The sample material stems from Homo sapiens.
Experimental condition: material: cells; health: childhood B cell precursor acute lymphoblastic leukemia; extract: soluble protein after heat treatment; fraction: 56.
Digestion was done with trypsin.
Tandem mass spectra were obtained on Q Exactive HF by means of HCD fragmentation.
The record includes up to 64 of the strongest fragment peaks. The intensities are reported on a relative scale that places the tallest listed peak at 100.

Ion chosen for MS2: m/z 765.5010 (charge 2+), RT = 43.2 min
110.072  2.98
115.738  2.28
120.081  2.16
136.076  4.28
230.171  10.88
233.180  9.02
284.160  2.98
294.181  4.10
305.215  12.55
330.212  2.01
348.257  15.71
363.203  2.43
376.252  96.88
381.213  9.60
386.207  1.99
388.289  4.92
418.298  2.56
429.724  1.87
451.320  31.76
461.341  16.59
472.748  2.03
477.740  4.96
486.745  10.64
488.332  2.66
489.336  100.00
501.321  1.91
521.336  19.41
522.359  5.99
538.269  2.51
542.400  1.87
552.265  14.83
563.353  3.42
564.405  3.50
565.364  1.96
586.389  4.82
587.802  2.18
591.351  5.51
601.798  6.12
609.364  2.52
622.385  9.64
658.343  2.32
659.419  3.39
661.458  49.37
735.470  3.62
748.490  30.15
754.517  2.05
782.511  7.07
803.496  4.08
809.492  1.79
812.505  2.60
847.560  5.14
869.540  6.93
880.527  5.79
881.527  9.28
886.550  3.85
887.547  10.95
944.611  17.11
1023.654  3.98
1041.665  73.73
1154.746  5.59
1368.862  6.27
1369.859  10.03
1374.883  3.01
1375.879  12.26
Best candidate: [+304.2071]-ALPPVSPLK[+304.2071] (99%)
Formula: C60[13C]14H126N12[15N]4O17
Calculated mass: 1528.9838 Da
Precursor error: +2.4 ppm
Matched intensity: 72%
Cleavages seen: 8 of 8
Taxon: Homo sapiens
Specificity: one end was not made by the enzyme
Peak annotations:
284.160: internal PVS
294.181: internal PPV
305.215: whole tag
348.257: a1
376.252: b1
381.213: internal PPVS
451.320: y1
461.341: a2
489.336: b2
521.336: y7^2
564.405: y2
586.389: b3
591.351: internal PPVSPL
661.458: y3
748.490: y4
754.517: a5
782.511: b5
847.560: y5
869.540: b6
944.611: y6
1023.654: y7-H2O
1041.665: y7
1154.746: y8